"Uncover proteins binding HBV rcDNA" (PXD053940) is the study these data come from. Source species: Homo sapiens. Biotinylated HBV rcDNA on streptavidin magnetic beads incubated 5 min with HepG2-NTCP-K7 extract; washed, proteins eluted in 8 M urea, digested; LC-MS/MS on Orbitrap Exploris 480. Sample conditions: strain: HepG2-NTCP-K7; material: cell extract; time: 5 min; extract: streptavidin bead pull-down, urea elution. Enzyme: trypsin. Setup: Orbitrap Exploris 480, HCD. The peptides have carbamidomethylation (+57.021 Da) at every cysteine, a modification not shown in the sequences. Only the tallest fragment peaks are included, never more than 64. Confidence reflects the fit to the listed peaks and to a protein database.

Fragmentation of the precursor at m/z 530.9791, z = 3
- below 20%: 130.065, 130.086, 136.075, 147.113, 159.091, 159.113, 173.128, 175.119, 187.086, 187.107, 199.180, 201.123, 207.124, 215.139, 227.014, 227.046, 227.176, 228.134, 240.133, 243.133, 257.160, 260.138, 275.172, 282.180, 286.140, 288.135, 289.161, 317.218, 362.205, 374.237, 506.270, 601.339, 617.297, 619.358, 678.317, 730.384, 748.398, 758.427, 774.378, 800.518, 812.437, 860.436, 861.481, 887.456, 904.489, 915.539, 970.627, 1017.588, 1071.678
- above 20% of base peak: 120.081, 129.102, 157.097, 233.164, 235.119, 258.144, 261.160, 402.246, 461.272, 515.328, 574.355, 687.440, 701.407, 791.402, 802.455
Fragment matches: {"y1 +K": 147.113, "y2 +Q": 275.172, "y3 +V": 374.237, "y4 +S": 461.272, "y5 +L": 574.355, "y6 +L": 687.440, "y7 +L": 800.518, "y9 +GL": 970.627, "y10 +T": 1071.678, "b1 +[Carbamyl]-I": 157.097, "b2 +E": 286.140, "b6": 678.317, "b7 +L": 791.402, "b8 +L": 904.489, "y1-NH3": 130.086, "y2-H2O": 257.160, "a1": 129.102, "a2": 258.144, "int. PHTGL": 506.270, "int. PHTGLL": 619.358}
Best match: [Carbamyl]-IEPHTGLLLLSVQK
Conf.: 0.80